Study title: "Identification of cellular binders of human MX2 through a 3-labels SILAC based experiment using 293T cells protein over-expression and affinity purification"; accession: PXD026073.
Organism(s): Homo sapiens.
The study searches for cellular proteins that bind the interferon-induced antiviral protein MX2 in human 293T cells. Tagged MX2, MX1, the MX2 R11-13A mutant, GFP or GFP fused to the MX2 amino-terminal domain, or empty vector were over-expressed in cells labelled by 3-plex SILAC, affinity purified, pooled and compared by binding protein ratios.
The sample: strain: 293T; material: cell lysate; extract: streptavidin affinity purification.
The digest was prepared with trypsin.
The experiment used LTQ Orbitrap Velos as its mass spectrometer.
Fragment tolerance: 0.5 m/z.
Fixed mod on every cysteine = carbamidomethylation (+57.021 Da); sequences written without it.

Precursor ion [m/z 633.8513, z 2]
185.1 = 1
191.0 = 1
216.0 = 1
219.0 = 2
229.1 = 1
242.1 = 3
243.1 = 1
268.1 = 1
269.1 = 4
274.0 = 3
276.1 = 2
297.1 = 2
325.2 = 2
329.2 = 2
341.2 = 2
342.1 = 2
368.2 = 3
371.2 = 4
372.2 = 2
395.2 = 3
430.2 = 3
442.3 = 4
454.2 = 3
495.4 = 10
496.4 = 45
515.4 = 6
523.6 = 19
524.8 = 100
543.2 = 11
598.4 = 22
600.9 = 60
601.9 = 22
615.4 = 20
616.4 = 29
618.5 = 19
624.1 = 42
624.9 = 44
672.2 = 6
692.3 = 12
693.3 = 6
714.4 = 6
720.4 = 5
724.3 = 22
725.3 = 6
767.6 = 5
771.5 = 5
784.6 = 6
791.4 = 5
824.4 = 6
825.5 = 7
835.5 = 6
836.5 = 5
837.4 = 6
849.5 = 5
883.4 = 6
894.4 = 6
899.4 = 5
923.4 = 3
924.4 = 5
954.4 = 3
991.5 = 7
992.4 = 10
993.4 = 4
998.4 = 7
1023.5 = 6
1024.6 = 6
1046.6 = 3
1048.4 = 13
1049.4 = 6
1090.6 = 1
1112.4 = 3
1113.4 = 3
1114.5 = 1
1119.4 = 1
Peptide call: AFGPGLEGGLVNK[+8.0142] (secure, 99%)
Calculated mass: 1265.6859 Da
Backbone bonds with an ion: 10 of 12
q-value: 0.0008
Protein: Filamin-C (FLNC, Q14315)
Position in protein: 1355-1367
Organism: Homo sapiens
Precursor neutral mass: 1265.688 Da
Peak assignments: 191.0 [a2], 219.0 [b2], 269.1 [y2], 276.1 [b3], 368.2 [y3], 430.2 [b5], 496.4 [y10²⁺], 524.8 [y11²⁺], 543.2 [b6], 598.4 [y12²⁺], 624.9 [p-H2O²⁺], 672.2 [b7], 724.3 [y7], 725.3 [y7 13C], 837.4 [y8], 894.4 [y9], 899.4 [b10], 991.5 [y10], 998.4 [b11], 1048.4 [y11], 1049.4 [y11 13C], 1112.4 [b12], 1113.4 [b12 13C]